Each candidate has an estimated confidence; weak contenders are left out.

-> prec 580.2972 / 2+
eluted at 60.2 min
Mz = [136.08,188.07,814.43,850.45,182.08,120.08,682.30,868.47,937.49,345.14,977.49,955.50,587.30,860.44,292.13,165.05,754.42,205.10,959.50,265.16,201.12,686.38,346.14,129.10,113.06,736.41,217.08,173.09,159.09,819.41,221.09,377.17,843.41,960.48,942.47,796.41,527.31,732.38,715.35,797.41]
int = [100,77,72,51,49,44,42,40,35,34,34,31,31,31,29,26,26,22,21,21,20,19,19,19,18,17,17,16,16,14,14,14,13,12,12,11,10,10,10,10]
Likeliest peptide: EAVQRGLNSW - 99%
Error: +1.4 ppm | Share of listed intensity explained: 33% | Protein match: Tensin-1 (TNS1, Q9HBL0) | Measured neutral mass: 1158.580 Da
Fragment assignments: Imm-W 159.09, a2 173.09, y1 205.10, y2 292.13, y6-NH3 715.35, y6 732.38, b7-H2O 736.41, b7 754.42, y7-NH3 843.41, b8-H2O 850.45, y7 860.44, b8 868.47, b9-H2O 937.49, b9 955.50, y8 959.50
Likely co-fragmented peptide: KELTDVQYY, charge 2, m/z 579.79; its peaks: y1 182.08, y2 345.14, b5 587.30, b6 686.38, b7 814.43, b8 977.49

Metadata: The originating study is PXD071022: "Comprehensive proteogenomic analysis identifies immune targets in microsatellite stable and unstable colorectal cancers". The sample was sourced from Homo sapiens. Sample conditions: material: primary tumor tissue (large intestine); clinical group: colorectal adenocarcinoma; extract: HLA class I peptides (W6/32 immunoprecipitation). No protease was added before measurement. Acquired on Orbitrap Ascend.